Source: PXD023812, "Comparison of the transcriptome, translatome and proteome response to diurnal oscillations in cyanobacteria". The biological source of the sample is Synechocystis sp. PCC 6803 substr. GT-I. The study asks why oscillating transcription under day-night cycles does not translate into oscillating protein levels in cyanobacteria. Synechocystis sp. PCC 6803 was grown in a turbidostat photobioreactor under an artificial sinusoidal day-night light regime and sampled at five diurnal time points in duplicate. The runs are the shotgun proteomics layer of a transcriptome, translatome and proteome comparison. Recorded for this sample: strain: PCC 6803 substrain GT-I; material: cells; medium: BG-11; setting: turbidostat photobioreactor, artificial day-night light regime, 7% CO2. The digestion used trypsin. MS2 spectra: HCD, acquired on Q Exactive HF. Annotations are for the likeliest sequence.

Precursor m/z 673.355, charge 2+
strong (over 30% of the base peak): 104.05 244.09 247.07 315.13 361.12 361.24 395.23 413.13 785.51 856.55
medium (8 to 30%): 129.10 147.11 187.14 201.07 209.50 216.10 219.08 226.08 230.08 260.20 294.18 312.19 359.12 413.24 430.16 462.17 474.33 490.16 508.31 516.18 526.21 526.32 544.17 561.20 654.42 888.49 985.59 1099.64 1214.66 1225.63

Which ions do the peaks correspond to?
147.11 (y1 +K); 260.20 (y2 +I); 361.24 (y3 +T); 474.33 (y4 +I); 785.51 (y7 +LPT); 856.55 (y8 +A); 985.59 (y9 +E); 1099.64 (y10 +N); 1214.66 (y11 +D); 247.07 (b2 +MD); 361.12 (b3 +N); 490.16 (b4 +E); 561.20 (b5 +A); 129.10 (y1-18); 654.42 (y6-18); 544.17 (b5-17); 219.08 (a2); 462.17 (a4); 216.10 (internal NE-28); 226.08 (internal NE-18); 230.08 (internal DN); 244.09 (internal NE); 294.18 (internal LPT-18); 312.19 (internal LPT); 315.13 (internal NEA); 359.12 (internal DNE); 413.24 (internal PTIT); 430.16 (internal DNEA); 526.32 (internal PTITI); 104.05 (imm M)

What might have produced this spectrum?
MDNEALPTITIK - 99%